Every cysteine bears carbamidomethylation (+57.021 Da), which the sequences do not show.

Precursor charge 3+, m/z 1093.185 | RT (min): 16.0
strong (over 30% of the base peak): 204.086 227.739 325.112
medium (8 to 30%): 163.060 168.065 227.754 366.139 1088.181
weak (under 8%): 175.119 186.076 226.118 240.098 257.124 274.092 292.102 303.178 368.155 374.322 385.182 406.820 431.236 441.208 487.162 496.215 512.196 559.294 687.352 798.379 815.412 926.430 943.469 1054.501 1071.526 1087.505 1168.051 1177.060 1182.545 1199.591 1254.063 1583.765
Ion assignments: 175.119 = y1 +R, 303.178 = y2 +Q, 431.236 = y3 +Q, 559.294 = y4 +Q, 687.352 = y5 +Q, 815.412 = y6 +Q, 943.469 = y7 +Q, 1071.526 = y8 +Q, 1199.591 = y9 +Q, 1583.765 = y12 +QQQ, 798.379 = b7, 926.430 = b8 +Q, 1054.501 = b9 +Q, 1182.545 = b10 +Q, 1168.051 = y18-NH3²⁺, 1087.505 = prec-NH3³⁺
Best candidate: TQPQSQQQQQQQQQQQQQQQQQQQQR, near certain, 99%
Elemental formula: C128H209N51O51
Explained intensity: 19%
Backbone bonds with an ion: 14 of 25
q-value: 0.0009
Observed mass: 3276.533 Da

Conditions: The digesting enzyme was trypsin. Fragmentation mode: HCD.